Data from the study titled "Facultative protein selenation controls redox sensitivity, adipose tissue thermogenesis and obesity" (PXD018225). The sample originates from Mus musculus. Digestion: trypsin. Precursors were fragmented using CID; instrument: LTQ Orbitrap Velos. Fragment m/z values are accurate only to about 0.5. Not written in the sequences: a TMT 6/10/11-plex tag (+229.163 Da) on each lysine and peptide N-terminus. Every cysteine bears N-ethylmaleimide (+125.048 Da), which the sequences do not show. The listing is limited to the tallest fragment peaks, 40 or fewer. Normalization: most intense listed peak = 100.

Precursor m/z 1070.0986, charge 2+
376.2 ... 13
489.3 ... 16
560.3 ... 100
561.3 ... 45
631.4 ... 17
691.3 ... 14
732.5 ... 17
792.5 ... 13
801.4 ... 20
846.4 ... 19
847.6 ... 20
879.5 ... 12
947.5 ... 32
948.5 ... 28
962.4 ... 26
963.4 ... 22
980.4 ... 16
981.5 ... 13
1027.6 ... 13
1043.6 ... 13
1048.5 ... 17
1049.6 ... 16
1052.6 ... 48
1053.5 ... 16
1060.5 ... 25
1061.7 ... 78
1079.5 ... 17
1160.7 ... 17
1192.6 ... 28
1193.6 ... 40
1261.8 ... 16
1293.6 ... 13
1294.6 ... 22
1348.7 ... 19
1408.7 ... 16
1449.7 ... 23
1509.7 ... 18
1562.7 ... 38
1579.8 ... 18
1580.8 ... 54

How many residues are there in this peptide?
The peptide has 17 residues.

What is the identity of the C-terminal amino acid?
It is lysine (K).

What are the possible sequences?
1) STAAMTSTVLTNTAPSK (confidence 0.99)

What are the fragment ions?
y1 (376.2), b3 (489.3), y3 or b4 (560.3), y4 (631.4), b5 (691.3), y5 (732.5), b6 (792.5), y6 (846.4), b7 (879.5), y7 (947.5), b8-H2O (962.4), b8 (980.4), b8 M+1 (981.5), y8-NH3 (1043.6), y8 (1060.5), b9 (1079.5), b10 (1192.6), b11 (1293.6), b14-NH3 or y13-NH3 (1562.7), y13 or b14 (1579.8)